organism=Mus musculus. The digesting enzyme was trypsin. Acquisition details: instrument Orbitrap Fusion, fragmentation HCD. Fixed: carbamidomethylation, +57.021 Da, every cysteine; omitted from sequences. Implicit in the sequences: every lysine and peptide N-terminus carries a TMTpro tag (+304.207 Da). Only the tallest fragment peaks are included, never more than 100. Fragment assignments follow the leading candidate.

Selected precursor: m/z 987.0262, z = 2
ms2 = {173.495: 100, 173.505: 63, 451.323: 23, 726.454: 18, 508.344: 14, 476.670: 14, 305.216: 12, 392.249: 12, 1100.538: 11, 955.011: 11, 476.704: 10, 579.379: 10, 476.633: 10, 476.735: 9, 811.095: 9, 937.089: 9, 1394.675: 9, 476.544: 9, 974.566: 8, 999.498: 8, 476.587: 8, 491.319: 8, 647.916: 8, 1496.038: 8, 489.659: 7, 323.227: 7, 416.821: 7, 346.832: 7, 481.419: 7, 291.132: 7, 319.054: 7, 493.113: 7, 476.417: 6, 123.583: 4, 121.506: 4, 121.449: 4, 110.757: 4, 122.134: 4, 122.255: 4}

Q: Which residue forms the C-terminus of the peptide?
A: Lysine, i.e. K.

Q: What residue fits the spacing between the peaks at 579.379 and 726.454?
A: For a gap of 147.075, the match is phenylalanine (F), with residue mass 147.068.

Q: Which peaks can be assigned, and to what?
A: y1 +K 451.323, y2 +G 508.344, y3 +A 579.379, y4 +F 726.454, y6 +TF 974.566, b1 +S 392.249, b2 +V 491.319, b6 999.498, b7 +T 1100.538, b9 +FF 1394.675, cleaved tag 305.216

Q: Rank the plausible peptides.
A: SVCGYQTFFAGK
ID confidence: 0.99
Also possible: none

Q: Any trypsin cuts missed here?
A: None present.

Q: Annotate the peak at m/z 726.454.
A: The m/z 726.454 peak is y4, meaning the last 4 residues (FAGK), charge 1+.